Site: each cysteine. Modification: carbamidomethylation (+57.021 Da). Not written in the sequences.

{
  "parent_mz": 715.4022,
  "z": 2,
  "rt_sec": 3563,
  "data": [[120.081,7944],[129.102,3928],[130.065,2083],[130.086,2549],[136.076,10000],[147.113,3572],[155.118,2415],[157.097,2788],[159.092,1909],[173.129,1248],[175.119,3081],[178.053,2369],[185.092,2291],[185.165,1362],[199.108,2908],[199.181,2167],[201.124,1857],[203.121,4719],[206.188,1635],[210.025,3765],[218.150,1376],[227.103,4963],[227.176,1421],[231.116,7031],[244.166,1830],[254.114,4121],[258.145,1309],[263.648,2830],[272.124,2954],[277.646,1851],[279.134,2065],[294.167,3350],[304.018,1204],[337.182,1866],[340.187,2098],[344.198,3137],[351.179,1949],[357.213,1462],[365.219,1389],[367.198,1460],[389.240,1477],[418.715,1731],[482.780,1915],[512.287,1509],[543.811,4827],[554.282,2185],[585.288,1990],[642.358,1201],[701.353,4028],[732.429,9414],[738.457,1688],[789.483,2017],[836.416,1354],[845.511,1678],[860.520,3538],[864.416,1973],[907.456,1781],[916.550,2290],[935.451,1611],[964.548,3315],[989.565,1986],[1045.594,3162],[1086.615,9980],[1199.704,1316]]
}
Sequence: PSSIEAIPFVIEK (fairly confident)
Chemical formula: C67H108N14O20; Calculated mass: 1428.7864 Da; Mass error: +2.4 ppm; Share of listed intensity explained: 29%; Precursor neutral mass: 1428.790 Da; Order taken from the database: P1-S2, P8-V10, I11-E12
Fragment assignments:
120.081 immonium F
129.102 y1-H2O
130.086 y1-NH3
147.113 y1
157.097 a2
185.092 b2
254.114 b3-H2O
258.145 y2-H2O
272.124 b3
367.198 b4-H2O
389.240 y3
585.288 b6
732.429 y6
845.511 y7
916.550 y8
1045.594 y9
Looks chimeric with: VMLPEASLLVTTR/2 at m/z 715.41, with y1 175.119, b2 231.116, b3 344.198, y7 789.483, y8 860.520, y9 989.565, y10 1086.615, y11 1199.704

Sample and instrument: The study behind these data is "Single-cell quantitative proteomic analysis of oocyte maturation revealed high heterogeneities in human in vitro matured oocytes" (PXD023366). Source organism: Homo sapiens. Experimental condition: material: oocyte (single cell); time: germinal vesicle stage; treatment: none (immature). Enzyme used for proteolysis: trypsin. Fragmentation was carried out by HCD, with Q Exactive HF as the instrument.